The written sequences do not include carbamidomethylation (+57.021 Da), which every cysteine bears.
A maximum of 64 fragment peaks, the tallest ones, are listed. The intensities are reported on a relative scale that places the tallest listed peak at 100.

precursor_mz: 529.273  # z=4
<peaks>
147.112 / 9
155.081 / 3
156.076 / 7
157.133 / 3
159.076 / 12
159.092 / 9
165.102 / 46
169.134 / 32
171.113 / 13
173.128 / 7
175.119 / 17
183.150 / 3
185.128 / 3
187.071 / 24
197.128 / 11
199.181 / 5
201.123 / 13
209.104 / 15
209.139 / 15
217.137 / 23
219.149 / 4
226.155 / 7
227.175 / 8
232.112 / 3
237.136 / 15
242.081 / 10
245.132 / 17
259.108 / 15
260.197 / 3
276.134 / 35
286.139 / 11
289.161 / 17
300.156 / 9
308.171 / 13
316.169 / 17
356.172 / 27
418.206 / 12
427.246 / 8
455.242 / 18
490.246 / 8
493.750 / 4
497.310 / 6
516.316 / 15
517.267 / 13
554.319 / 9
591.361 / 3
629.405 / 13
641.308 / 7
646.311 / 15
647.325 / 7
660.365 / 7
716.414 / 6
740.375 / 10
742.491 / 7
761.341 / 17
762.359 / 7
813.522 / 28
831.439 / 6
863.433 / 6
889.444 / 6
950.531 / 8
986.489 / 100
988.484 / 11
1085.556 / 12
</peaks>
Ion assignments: 175.119 (y1 +R), 289.161 (y2 +N), 418.206 (y3 +E), 517.267 (y4 +V), 646.311 (y5 +E), 761.341 (y6 +D), 889.444 (y7 +K), 986.489 (y8 +P), 493.750 (y8^2), 1085.556 (y9 +V), 647.325 (y11^2 +AH), 863.433 (y15^2), 276.134 (b2 +FQ), 259.108 (b2-NH3), 286.139 (internal-GEV), 300.156 (internal-IGE), 308.171 (internal-AHV), 356.172 (internal-FAH), 455.242 (internal-VFAH)
Proposed sequence: FQIGEVFAHVPKDEVENR
Estimated probability: 99%
Lower-ranked matches: none
Modified residues: none
Elemental formula: C95H144N26O29
Calculated mass: 2113.0593 Da
Bonds covered: 12 of 17
Stretches of unproven order: F1-Q2, G4-F7, A8-H9

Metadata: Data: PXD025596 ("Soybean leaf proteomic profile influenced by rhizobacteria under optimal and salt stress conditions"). Organism(s): Glycine max. The sample: material: leaf; setting: growth chamber, vermiculite; time: 28 days after planting. The proteins were cleaved with trypsin. Acquired on Q Exactive HF.